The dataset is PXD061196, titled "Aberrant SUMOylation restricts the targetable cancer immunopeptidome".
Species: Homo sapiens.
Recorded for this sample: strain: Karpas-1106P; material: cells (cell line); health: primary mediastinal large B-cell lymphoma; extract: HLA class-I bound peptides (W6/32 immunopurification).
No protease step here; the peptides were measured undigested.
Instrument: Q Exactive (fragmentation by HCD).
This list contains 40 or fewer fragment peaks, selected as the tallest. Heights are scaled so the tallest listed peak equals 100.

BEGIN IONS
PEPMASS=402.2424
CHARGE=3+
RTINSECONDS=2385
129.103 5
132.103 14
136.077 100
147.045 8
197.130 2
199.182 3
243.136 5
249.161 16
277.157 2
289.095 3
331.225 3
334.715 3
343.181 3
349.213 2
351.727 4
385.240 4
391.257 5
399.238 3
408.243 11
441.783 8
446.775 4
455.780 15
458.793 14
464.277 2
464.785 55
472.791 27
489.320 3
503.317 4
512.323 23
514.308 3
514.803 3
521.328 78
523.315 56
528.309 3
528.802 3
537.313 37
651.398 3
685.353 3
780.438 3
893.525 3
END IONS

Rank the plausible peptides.
YLIRRIEEL (0.99)

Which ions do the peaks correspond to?
132.10 -> y1, 136.08 -> immonium Y, 243.14 -> y2-H2O, 249.16 -> a2, 277.16 -> b2, 351.73 -> b5²⁺, 399.24 -> y6-H2O²⁺, 408.24 -> y6²⁺, 455.78 -> y7-H2O²⁺, 464.28 -> b7-NH3²⁺, 464.79 -> y7²⁺, 472.79 -> b7²⁺, 512.32 -> y8-H2O²⁺, 521.33 -> y8²⁺, 528.31 -> b8-H2O²⁺, 528.80 -> b8-NH3²⁺, 537.31 -> b8²⁺

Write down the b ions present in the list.
b2, b5, b7 and b8.

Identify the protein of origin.
Metastasis-associated protein MTA1 (MTA1, Q13330), residues 22 to 30; number of other genes with the same peptide: 1.